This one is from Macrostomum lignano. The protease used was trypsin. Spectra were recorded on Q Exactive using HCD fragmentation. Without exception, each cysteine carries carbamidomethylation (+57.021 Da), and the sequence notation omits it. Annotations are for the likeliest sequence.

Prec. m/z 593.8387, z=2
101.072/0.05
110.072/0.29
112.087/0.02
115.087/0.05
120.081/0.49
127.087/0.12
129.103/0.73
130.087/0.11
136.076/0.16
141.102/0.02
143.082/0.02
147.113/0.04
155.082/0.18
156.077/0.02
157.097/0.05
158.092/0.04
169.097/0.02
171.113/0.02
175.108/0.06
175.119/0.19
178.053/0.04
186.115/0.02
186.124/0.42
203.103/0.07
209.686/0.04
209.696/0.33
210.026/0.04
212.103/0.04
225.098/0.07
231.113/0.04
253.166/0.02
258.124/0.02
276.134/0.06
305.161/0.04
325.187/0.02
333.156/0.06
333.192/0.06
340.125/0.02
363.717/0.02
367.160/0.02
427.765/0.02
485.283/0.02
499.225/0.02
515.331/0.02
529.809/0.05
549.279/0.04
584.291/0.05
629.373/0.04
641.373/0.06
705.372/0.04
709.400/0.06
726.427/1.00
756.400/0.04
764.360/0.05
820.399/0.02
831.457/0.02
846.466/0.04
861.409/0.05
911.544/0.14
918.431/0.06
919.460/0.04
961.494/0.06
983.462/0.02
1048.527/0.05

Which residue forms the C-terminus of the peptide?
R (arginine).

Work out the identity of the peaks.
175.12 -> y1 | 515.33 -> y5 | 629.37 -> y6 | 726.43 -> y7 | 363.72 -> y7^2 | 427.77 -> y8^2 | 911.54 -> y9 | 529.81 -> y10^2 | 276.13 -> b3 | 333.16 -> b4 | 158.09 -> y1-NH3 | 709.40 -> y7-NH3 | 258.12 -> b3-H2O | 101.07 -> a2 | 305.16 -> a4 | 333.19 -> internal-FGK | 112.09 -> immonium R-NH3 | 120.08 -> immonium F

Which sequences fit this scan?
- GAFGKPNGLVAR	near certain, 99%

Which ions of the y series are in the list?
y1, y5, y6, y7, y8, y9 and y10.

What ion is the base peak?
m/z 726.427 is assigned as y7, that is, the last 7 residues (PNGLVAR), charge 1+.